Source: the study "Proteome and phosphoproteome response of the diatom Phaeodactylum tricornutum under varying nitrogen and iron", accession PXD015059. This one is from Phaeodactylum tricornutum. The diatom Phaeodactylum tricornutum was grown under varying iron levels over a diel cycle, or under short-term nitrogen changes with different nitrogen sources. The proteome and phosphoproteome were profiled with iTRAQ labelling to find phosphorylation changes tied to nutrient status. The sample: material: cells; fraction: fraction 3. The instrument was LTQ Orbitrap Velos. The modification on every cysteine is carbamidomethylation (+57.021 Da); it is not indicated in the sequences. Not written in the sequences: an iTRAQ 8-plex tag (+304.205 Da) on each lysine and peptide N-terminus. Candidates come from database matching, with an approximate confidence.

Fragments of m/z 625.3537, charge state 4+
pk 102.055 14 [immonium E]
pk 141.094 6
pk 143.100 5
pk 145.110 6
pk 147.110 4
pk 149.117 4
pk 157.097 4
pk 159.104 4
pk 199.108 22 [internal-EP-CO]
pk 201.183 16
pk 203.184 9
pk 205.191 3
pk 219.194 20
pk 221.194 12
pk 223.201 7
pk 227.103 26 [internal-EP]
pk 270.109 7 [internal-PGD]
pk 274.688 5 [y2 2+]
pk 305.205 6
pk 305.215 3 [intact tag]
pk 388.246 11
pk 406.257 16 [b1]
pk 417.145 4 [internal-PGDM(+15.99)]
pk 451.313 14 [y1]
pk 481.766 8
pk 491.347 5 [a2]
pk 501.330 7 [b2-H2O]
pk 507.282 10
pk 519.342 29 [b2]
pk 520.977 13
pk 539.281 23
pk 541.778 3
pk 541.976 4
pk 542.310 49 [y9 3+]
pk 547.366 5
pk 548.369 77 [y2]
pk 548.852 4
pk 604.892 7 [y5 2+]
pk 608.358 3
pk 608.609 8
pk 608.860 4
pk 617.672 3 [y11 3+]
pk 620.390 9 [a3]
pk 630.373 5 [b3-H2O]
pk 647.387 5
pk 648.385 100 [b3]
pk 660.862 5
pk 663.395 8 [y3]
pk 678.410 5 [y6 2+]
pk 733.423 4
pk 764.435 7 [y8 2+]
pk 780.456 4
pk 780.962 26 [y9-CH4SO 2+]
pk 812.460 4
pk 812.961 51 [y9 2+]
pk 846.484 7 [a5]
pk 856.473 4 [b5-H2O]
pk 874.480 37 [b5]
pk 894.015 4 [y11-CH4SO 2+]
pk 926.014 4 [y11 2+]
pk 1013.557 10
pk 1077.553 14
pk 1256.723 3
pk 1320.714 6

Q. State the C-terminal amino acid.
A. Residue: lysine (K).

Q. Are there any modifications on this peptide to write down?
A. Yes, the peptide bears oxidation on M9.

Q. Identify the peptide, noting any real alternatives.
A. TLEPEPGDM(+15.99)LKDPK
P(correct): 99%

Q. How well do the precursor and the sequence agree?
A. Theoretical m/z = 625.3539, thus error = -0.4 ppm.

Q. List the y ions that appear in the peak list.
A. y1, y2, y3, y5, y6, y8, y9 and y11.

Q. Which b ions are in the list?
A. b1, b2, b3 and b5.